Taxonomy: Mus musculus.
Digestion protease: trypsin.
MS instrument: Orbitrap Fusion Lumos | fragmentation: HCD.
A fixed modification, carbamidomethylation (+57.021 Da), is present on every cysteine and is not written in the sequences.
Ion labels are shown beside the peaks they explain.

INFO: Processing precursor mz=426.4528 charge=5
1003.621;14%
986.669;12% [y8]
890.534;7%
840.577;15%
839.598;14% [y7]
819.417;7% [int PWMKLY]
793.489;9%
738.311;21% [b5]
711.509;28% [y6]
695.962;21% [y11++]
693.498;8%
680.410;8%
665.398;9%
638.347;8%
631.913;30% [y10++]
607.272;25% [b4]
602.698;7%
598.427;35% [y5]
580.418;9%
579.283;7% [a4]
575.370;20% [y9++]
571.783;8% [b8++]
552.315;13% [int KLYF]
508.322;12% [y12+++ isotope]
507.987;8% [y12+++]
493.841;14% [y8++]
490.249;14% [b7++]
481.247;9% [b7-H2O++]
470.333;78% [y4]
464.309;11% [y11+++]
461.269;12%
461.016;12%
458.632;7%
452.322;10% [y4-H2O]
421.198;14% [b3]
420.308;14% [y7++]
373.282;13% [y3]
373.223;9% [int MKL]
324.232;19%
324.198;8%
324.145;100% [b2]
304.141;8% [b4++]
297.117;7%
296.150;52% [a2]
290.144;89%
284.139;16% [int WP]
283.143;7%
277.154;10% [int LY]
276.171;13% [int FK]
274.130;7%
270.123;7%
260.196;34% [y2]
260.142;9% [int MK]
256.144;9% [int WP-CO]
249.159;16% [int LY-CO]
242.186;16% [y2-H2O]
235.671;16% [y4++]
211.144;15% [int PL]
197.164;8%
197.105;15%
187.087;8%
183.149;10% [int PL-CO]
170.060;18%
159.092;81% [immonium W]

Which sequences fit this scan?
1. HWPWMKLYFKIKPLLK: very strong, 99%

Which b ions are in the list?
b2, b3, b4, b5, b7 and b8.

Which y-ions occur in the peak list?
y2, y3, y4, y5, y6, y7, y8, y9, y10, y11 and y12.

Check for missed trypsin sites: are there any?
Count: 2. Location: after K6 and K10.

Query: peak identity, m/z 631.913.
You are looking at y10++ at m/z 631.913, which corresponds to the last 10 residues (LYFKIKPLLK), charge 2+.